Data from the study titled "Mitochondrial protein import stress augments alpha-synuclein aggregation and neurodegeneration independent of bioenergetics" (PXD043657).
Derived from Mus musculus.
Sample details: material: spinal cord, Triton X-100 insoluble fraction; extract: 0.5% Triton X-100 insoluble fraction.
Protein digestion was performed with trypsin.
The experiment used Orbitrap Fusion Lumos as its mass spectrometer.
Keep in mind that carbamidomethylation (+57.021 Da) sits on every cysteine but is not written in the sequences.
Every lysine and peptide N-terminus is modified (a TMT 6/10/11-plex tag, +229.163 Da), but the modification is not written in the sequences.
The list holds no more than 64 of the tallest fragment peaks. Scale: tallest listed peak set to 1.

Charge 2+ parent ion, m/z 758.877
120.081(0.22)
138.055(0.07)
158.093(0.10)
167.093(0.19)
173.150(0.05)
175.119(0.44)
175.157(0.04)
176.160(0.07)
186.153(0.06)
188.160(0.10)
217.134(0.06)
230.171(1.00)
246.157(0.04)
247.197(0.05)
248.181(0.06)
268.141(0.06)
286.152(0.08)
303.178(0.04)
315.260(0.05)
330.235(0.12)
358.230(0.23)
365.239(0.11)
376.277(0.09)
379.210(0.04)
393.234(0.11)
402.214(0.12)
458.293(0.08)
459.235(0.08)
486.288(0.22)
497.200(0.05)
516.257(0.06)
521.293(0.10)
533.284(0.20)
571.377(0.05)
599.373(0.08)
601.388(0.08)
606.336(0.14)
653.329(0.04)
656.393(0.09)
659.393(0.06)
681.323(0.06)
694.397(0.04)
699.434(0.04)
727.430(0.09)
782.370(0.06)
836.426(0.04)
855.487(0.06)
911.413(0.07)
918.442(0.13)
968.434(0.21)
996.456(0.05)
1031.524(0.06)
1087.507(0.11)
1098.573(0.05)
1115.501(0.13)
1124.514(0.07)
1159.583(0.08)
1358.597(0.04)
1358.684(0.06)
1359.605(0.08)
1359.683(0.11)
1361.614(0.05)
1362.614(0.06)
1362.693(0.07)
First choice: YQCTEGFVQR
Confidence: very strong
Modifications: only the fixed ones; Elemental formula: C63[13C]4H102N17[15N]O20S; Matched intensity: 47%; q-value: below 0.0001; Measured neutral mass: 1515.739 Da; Stretches of unproven order: none
Labelled peaks: 230.171 (whole tag), 175.119 (y1), 120.081 (imm. F), 968.434 (b6), 606.336 (y5), 1115.501 (b7), 393.234 (b1), 365.239 (a1), 1087.507 (a7), 158.093 (y1-17), 521.293 (b2), 286.152 (y2-17), 911.413 (b5), 1124.514 (y9), 681.323 (b3), 782.370 (b4), 996.456 (y8), 653.329 (a3), 303.178 (y2), 836.426 (y7)